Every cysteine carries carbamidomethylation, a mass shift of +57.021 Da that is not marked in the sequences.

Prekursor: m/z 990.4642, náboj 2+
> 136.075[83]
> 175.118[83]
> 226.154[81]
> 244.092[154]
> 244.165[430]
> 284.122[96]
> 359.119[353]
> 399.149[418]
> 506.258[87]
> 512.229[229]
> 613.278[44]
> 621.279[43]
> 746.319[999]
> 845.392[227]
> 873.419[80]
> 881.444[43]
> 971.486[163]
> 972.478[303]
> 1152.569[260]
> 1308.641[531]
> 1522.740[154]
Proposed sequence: DQDVDVGVEAAFLDGSSQK (confidence 0.90)
Mods: none
Elemental formula: C83H130N22O34
Calculated mass: 1978.9120 Da
Precursor error: +0.9 ppm
Backbone bonds with an ion: 8 of 18
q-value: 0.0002
Stretches of unproven order: D1-Q2, D5-V6, G7-V8, E9-A11, F12-L13, G15-K19
Peak assignments:
> 136.075[83] ?
> 175.118[83] ?
> 226.154[81] ?
> 244.092[154] b2
> 244.165[430] ?
> 284.122[96] ?
> 359.119[353] b3
> 399.149[418] ?
> 506.258[87] y5
> 512.229[229] ?
> 613.278[44] ?
> 621.279[43] y6
> 746.319[999] ?
> 845.392[227] ?
> 873.419[80] ?
> 881.444[43] y8
> 971.486[163] ?
> 972.478[303] ?
> 1152.569[260] y11
> 1308.641[531] y13
> 1522.740[154] y15

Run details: This sample is of Pseudomonas putida KT2440 origin. Sample conditions: strain: PaW85 (KT2440 isogenic); material: whole cells; genotype: wild type; medium: M9 glucose + casamino acids; time: mid-log phase. Digestion: trypsin. The instrument used was LTQ Orbitrap XL.